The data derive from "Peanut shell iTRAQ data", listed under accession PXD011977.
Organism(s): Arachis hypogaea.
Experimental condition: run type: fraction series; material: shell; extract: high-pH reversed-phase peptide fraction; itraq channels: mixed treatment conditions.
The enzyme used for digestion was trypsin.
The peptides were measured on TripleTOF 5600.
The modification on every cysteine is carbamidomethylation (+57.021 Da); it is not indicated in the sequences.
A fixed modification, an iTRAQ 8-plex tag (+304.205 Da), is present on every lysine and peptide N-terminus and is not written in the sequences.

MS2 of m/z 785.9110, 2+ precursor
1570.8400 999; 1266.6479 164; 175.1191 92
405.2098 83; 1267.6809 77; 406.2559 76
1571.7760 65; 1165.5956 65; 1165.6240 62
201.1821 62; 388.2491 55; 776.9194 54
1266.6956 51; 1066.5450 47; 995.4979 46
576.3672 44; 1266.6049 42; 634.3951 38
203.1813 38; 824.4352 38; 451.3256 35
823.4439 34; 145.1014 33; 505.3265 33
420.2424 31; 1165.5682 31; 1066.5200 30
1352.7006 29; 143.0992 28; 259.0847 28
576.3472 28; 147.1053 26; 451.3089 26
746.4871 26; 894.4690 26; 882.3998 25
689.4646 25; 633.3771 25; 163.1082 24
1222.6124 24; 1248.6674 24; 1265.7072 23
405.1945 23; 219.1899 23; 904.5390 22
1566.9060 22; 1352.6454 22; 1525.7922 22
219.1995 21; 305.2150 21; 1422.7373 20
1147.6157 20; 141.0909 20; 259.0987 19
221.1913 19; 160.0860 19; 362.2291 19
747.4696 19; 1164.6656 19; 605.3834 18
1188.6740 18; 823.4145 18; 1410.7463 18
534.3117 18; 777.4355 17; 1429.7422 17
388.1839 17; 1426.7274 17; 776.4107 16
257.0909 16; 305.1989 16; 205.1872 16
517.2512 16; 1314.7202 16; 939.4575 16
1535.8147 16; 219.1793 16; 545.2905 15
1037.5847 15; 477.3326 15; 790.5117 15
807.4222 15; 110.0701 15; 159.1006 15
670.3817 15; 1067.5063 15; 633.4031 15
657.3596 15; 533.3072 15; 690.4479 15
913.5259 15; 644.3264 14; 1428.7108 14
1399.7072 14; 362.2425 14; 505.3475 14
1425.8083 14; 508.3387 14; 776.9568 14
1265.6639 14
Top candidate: TVALTNFDTER
ID confidence: 99%
Modifications: only the fixed ones; Molecular formula: C61[13C]7H111N18[15N]O23; Bond coverage: 9 of 10; Measured neutral mass: 1569.807 Da; Stretches of unproven order: F7-D8
Fragment annotation: 175.1191 = y(1), 305.2150 = tag ion, 388.1839 = y(3)-NH3, 405.2098 = y(3), 406.2559 = b(1), 477.3326 = a(2), 505.3265 = b(2), 576.3672 = b(3), 776.9194 = precursor-H2O²⁺, 790.5117 = b(5), 882.3998 = y(7), 904.5390 = b(6), 995.4979 = y(8), 1066.5200 = y(9), 1165.5956 = y(10), 1267.6809 = b(9), 1570.8400 = precursor